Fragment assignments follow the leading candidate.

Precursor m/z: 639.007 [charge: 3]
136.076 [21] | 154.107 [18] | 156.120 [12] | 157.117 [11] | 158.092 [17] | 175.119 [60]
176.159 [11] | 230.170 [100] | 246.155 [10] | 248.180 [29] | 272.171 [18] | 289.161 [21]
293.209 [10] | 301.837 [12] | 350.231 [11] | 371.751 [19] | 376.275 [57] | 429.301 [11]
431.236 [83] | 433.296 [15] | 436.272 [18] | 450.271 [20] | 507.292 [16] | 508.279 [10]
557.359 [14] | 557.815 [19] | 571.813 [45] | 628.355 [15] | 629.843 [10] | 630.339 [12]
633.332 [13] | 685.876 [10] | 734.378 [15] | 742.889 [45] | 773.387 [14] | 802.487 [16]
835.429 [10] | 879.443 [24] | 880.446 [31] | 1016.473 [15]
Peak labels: {"y1": 175.119, "y2": 246.155, "y4": 431.236, "y7": 773.387, "y9": 1016.473, "b3++": 293.209, "b4++": 350.231, "b6++": 450.271, "b7++": 507.292, "b8++": 571.813, "b9++": 628.355, "b11++": 742.889, "b13++": 835.429, "y1-NH3": 158.092, "b11-NH3++": 734.378, "precursor-NH3+++": 633.332, "intact tag": 230.170}
Plausible peptides:
  ARK[TMT6plex]NAENELNDANAR, 0.90
Chemical formula: C74[13C]4H132N27[15N]O28; Theoretical neutral mass: 1913.9870 Da; Cleavages seen: 9 of 14; From protein: Paramyosin (A0A286QYA2); Observed mass: 1913.999 Da; Stretches of unproven order: A1-K3, A5-E6, N10-D11, A12-N13

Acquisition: Sample from Haliotis discus hannai. Proteins were digested with trypsin. Fragmentation by HCD; spectra measured on LTQ FT.